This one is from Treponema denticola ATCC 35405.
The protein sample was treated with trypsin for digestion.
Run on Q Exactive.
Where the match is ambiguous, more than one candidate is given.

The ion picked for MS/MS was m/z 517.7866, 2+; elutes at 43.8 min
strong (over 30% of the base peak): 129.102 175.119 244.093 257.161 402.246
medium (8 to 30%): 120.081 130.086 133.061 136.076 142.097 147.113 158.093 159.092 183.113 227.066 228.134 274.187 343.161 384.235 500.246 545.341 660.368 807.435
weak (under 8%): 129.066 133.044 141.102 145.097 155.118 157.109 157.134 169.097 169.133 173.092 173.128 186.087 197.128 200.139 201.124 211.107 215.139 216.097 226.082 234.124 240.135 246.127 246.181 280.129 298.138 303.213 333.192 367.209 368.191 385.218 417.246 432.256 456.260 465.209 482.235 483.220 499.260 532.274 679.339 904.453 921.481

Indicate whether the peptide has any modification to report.
Negative.

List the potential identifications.
LNFDIERK
Confidence: confident, 99%

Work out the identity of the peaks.
129.10 y1-18, 147.11 y1, 120.08 immonium F, 130.09 y1-17, 545.34 y4, 228.13 b2, 807.44 y6, 660.37 y5, 211.11 b2-17, 200.14 a2, 303.21 y2, 921.48 y7, 432.26 y3, 904.45 y7-17

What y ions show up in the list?
y1, y2, y3, y4, y5, y6 and y7.

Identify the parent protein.
Large ribosomal subunit protein bL9 (rplI, Q73M35), residues 105 to 112.

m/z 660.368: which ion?
Ion: y5. m/z: 660.368. Corresponds to the last 5 residues (DIERK), charge 1+.